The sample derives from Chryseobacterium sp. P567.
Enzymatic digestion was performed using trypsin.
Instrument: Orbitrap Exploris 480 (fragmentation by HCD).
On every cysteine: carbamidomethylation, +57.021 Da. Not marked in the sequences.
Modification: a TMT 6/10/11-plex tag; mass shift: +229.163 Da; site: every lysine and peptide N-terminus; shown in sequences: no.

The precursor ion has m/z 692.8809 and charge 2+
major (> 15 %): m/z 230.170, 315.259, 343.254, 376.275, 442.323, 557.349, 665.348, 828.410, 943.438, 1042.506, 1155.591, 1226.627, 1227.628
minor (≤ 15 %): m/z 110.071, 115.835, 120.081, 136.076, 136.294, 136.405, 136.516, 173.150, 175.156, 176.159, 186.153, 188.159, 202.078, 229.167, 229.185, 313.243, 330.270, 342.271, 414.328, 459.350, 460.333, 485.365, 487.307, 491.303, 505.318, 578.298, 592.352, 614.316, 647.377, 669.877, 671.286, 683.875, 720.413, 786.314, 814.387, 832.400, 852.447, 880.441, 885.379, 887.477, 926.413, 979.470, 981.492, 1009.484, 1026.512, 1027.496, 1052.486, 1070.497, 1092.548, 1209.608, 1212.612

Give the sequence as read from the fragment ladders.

For precursor m/z 692.8809 and charge 2+: neutral mass 1383.747 Da.

Reading the y ions from the C-terminus, with water plus a proton (19.018) as the start:
y1 376.275: +357.257 = K(+229.16)
y2 505.318: +129.043 = E
y3 665.348: +160.030 = C(+57.02)
y4 828.410: +163.062 = Y
y5 943.438: +115.028 = D
y6 1042.506: +99.068 = V
Difference between MH+ and the last y ion: 342.25 = L/I with the terminal +229.16

Starting from a proton (1.007), the b series reads from the N-terminus:
b1 343.254: +342.247 = L/I with the terminal +229.16
b2 442.323: +99.069 = V
b3 557.349: +115.026 = D
b4 720.413: +163.064 = Y
b5 880.441: +160.028 = C(+57.02)
b6 1009.484: +129.043 = E
The whole peptide (MH+ - H2O) lies 357.26 above the last b ion, matching K(+229.16)

The matching sequence is IVDYCEK, which has a calculated mass of 1383.747 Da. These steps cannot tell L from I.

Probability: 0.99
Interpreted peaks: 230.17 (intact tag), 557.35 (b3), 828.41 (y4), 1042.51 (y6), 343.25 (b1), 315.26 (a1), 943.44 (y5), 376.28 (y1), 665.35 (y3), 442.32 (b2), 505.32 (y2), 1009.48 (b6), 720.41 (b4), 880.44 (b5), 683.88 (prec-H2O++), 852.45 (a5), 414.33 (a2), 981.49 (a6), 926.41 (y5-NH3), 136.08 (imm. Y), 487.31 (y2-H2O)